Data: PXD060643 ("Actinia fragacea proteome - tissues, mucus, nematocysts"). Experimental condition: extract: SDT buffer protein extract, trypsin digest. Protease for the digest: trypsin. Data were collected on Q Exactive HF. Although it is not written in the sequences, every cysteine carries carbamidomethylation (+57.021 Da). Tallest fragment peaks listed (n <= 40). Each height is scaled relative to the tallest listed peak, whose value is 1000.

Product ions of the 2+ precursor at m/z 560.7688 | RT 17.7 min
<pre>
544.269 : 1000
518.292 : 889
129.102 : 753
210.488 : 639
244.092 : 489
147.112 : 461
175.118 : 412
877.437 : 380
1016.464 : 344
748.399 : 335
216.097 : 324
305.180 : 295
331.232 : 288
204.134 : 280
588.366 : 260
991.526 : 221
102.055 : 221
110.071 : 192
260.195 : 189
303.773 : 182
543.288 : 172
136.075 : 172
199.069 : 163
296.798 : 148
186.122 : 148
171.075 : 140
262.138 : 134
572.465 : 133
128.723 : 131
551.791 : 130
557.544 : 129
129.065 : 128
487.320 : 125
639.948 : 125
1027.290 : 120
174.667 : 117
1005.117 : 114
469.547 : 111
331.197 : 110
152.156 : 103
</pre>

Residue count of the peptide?
10 residues.

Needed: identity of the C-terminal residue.
Lysine, K.

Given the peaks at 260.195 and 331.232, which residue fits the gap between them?
The gap is 71.037, which matches alanine (A), residue mass 71.037.

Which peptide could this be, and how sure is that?
NEECTGVAIK
Reliability: high
Other possibilities: none

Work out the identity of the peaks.
129.10 → y1-H2O+
244.09 → b2+
147.11 → y1+
877.44 → y8+
748.40 → y7+
216.10 → a2+
331.23 → y3+
588.37 → y6+
102.06 → immonium E
260.20 → y2+
487.32 → y5+

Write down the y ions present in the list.
y1, y2, y3, y5, y6, y7 and y8.